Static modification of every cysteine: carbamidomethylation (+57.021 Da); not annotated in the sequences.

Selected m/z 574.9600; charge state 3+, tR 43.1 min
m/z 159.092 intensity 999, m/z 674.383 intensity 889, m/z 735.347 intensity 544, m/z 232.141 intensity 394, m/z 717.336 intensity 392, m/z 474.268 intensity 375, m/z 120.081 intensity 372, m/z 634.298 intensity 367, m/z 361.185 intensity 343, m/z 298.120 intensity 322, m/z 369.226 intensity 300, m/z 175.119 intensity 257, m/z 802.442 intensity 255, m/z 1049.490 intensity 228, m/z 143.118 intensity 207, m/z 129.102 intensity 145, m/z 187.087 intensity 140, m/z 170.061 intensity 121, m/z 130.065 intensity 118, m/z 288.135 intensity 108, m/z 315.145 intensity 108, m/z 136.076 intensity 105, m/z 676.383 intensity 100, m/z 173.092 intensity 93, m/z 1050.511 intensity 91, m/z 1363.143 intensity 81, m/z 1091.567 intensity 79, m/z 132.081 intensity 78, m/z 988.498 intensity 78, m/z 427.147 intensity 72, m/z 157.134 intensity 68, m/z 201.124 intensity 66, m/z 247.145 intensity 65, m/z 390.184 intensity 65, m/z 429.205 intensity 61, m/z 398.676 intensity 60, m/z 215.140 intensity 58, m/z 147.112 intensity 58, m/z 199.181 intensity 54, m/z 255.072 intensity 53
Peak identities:
ion	m/z
imm W	159.092
y6	674.383
b7	735.347
y2	232.141
b7-18	717.336
y4	474.268
imm F	120.081
b6	634.298
y3	361.185
y1	175.119
y7	802.442
b9	1049.490
internal TW	288.135
internal WQ	315.145
internal VT	201.124
internal TL	215.140
Peptide matches:
1) ARGDSFTWQVTLEGR (confidence 90%)
Monoisotopic mass: 1721.8485 Da; Precursor mass error: +5.6 ppm; Explained intensity: 69%; Bonds covered: 8 of 14; Protein: HEAT repeat-containing protein 5B (HEATR5B, Q9P2D3); Precursor neutral mass: 1721.858 Da; Residues the ladder does not order: A1-F6, V10-T11

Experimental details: Source species: Homo sapiens. Peptides were generated by digestion with trypsin. The fragments were produced by HCD.